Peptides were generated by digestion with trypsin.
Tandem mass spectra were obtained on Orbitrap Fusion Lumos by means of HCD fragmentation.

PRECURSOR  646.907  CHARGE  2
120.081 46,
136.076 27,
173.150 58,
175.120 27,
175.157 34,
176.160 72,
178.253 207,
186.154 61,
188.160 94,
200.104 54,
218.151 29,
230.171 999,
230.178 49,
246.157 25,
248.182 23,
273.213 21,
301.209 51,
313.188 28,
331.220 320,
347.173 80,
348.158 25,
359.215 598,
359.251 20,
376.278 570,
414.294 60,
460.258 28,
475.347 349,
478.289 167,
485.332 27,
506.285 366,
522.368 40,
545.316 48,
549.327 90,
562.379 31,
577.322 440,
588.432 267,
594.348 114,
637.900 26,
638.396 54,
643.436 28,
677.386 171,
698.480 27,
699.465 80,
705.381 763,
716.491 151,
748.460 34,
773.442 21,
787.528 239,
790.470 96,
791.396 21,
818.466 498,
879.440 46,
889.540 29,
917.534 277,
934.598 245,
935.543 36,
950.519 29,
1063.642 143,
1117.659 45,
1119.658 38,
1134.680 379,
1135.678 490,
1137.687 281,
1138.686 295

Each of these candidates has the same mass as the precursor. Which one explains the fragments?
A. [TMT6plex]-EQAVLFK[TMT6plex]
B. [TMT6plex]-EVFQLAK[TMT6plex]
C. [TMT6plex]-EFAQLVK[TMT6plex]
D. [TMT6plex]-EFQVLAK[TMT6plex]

[TMT6plex]-EFAQLVK[TMT6plex], labeled C.

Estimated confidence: almost certain
Fragment ions: 230.171 (tag ion) | 705.381 (b4) | 359.215 (b1) | 376.278 (y1) | 818.466 (b5) | 577.322 (b3) | 506.285 (b2) | 475.347 (y2) | 331.220 (a1) | 917.534 (b6) | 588.432 (y3) | 934.598 (y6) | 787.528 (y5) | 677.386 (a4) | 478.289 (a2) | 716.491 (y4) | 790.470 (a5) | 549.327 (a3) | 347.173 (internal-FAQ) | 699.465 (y4-NH3) | 200.104 (internal-AQ) | 638.396 (precursor-NH3++) | 120.081 (immonium F) | 889.540 (a6) | 313.188 (internal-AQL) | 460.258 (internal-FAQL) | 698.480 (y4-H2O) | 637.900 (precursor-H2O++) | 359.251 (y1-NH3)